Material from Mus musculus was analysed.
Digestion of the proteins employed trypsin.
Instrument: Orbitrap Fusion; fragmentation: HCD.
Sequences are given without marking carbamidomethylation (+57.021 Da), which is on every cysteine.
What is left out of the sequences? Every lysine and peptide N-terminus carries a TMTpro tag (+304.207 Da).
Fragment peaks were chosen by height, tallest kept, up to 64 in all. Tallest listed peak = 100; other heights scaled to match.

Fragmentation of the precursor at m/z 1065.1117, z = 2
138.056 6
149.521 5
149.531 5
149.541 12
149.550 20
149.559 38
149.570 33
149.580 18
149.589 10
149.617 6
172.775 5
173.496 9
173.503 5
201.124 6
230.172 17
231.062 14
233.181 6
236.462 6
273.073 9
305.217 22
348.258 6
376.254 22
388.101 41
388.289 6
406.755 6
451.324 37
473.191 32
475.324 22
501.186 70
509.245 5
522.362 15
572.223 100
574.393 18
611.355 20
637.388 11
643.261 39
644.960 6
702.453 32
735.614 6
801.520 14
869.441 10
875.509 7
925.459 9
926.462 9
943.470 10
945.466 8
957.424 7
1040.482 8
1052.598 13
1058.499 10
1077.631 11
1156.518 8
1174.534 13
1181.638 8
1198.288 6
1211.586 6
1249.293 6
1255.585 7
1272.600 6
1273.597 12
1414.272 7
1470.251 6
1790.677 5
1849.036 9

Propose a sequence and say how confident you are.
1) AVVQVFEGTSGIDAK: 99%

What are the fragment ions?
305.217 whole tag | 348.258 a1 | 376.254 b1 | 451.324 y1 | 475.324 b2 | 522.362 y2 | 574.393 b3 | 637.388 y3 | 702.453 b4 | 801.520 b5 | 1052.598 y8 | 1077.631 b7 | 1181.638 y9

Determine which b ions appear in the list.
b1, b2, b3, b4, b5 and b7.